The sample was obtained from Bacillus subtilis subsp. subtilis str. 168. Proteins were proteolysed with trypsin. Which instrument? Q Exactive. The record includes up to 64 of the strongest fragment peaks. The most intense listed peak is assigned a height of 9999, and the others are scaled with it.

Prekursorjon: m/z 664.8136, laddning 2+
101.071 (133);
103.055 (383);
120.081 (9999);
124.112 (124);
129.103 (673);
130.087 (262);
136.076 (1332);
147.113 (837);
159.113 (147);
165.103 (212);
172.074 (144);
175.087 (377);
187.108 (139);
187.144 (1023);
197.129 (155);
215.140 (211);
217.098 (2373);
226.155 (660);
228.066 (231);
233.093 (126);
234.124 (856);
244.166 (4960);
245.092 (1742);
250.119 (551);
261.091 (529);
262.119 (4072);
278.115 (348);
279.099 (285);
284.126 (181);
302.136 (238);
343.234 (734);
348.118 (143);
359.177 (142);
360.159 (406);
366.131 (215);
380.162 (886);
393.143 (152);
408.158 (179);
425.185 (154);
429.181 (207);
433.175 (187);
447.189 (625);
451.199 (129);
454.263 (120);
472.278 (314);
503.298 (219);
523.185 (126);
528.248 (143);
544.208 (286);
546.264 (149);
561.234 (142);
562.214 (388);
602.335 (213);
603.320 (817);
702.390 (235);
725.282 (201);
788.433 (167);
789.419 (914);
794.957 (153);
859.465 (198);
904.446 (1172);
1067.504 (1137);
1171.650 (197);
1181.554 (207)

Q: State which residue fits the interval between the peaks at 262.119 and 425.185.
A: Spacing 163.066 -> tyrosine (Y), residue mass 163.063.

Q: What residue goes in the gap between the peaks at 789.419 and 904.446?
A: Difference 115.027, in line with aspartate (D) (residue mass 115.027).

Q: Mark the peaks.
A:
- immonium F, 120.08
- y1-H2O, 129.10
- y1-NH3, 130.09
- immonium Y, 136.08
- y1, 147.11
- SV-CO internal, 159.11
- SV internal, 187.11
- VP internal, 197.13
- y2-H2O, 226.16
- a2, 234.12
- y2, 244.17
- b2-NH3, 245.09
- NY-CO internal, 250.12
- MQ[+0.9840] internal, 261.09
- b2, 262.12
- NY internal, 278.12
- YD internal, 279.10
- DSV-H2O internal, 284.13
- DSV internal, 302.14
- y3, 343.23
- YDS-H2O internal, 348.12
- VMQ[+0.9840] internal, 360.16
- YDS internal, 366.13
- NYD internal, 393.14
- b3-NH3, 408.16
- b3, 425.19
- DSVM internal, 433.18
- SVMQ[+0.9840] internal, 447.19
- y4-H2O, 454.26
- y4, 472.28
- b4-NH3, 523.19
- y5, 603.32
- y6, 702.39
- y7, 789.42
- y8, 904.45
- y9, 1067.50
- y10, 1181.55

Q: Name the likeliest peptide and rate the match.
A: FNYDSVMQ[+0.9840]VPK
Reliability: firm, 99%